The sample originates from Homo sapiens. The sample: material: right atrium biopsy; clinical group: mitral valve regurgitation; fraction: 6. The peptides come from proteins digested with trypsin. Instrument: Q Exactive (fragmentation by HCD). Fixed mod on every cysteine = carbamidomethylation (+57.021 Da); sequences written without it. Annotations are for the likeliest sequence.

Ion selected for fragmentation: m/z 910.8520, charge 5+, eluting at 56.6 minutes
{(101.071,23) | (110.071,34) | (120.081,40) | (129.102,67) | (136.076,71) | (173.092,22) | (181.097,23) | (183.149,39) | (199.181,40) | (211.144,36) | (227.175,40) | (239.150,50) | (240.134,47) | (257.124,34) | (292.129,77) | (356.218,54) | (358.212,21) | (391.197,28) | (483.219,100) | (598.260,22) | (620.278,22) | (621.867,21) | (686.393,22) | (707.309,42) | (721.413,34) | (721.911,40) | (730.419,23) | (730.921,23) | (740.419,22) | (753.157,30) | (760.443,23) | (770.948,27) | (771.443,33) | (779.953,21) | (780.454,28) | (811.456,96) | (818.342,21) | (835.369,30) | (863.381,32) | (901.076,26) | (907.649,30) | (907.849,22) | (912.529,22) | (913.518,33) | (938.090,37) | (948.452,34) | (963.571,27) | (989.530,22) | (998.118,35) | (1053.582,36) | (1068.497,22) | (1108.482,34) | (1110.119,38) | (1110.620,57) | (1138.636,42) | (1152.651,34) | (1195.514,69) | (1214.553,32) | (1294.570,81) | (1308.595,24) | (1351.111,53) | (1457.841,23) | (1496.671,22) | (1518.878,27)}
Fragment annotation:
483.219 → y4
1294.570 → y21++
292.129 → int. YQ
136.076 → imm. Y
1195.514 → y10
1351.111 → y22++
239.150 → b2-H2O
240.134 → b2-NH3
707.309 → y6
120.081 → b2-H2O++
199.181 → int. LL-CO
721.911 → b13-NH3++
227.175 → int. LL
183.149 → int. PL-CO
211.144 → int. PL
998.118 → y24+++
948.452 → y8
110.071 → imm. H
721.413 → b13-H2O++
257.124 → y2
1108.482 → y9
771.443 → b14-NH3++
913.518 → b8-NH3
1214.553 → y20++
863.381 → y21+++
835.369 → y7
780.454 → b14++ isotope
391.197 → int. DKF
770.948 → b14-H2O++
901.076 → y22+++
1308.595 → y11
730.921 → b13++ isotope
730.419 → b13++
101.071 → a1
1496.671 → y24++
912.529 → b8-H2O
173.092 → int. TA
620.278 → y5
1068.497 → y18++
598.260 → y10++
686.393 → b12-NH3++
358.212 → int. FPL
818.342 → y7-NH3
779.953 → b14++
ID: QKGLLDKFPLFTAVYQICYESRPVQEMLSCLQSHPEHT
Estimated confidence: 90%
Alternatives: -
Mods: only the fixed ones
Elemental formula: C203H313N53O60S3
Calculated monoisotopic mass: 4549.2232 Da
Backbone bonds with an ion: 15 of 37
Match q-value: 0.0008
Source protein: Glycerol-3-phosphate dehydrogenase 1-like protein (GPD1L, Q8N335)
Location: 314-351
Organism: Homo sapiens
Observed mass: 4549.224 Da
Stretches of unproven order: Q1-A13, Y15-Q16, Y19-E20, S21-M27, P35-E36, H37-T38